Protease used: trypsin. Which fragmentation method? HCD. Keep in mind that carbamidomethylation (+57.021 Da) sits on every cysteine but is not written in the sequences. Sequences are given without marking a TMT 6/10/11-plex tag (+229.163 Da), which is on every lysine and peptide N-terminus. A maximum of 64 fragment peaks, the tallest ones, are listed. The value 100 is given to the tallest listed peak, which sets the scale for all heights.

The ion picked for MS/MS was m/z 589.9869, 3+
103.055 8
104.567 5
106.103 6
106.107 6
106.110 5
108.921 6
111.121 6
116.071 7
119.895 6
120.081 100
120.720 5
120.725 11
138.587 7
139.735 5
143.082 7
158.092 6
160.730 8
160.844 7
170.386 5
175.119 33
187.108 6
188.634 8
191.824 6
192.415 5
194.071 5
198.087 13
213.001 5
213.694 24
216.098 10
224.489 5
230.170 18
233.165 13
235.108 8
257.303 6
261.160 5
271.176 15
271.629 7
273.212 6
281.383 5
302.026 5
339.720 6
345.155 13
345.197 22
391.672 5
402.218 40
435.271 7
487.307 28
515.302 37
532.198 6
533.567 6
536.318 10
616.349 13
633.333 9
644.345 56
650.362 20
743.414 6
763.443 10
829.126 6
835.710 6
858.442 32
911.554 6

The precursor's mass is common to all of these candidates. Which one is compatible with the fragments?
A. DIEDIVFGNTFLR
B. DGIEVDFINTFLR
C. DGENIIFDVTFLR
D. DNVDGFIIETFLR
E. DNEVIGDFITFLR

Pick B, DGIEVDFINTFLR. In terms of matched b and y ions, the counts are 5 for A, 11 for B, 5 for C, 4 for D and 4 for E.

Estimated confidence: 0.99
Peaks accounted for:
ion	m/z
immonium F	120.081
y_1-NH3	158.092
y_1	175.119
internal NT-H2O	198.087
internal NT	216.098
tag ion	230.170
internal FI-CO	233.165
internal FI	261.160
y_2-NH3	271.176
b_1	345.197
b_2	402.218
y_3	435.271
a_3	487.307
b_3	515.302
y_4	536.318
a_4	616.349
y_5-NH3	633.333
b_4	644.345
y_5	650.362
b_5	743.414
y_6	763.443
b_6	858.442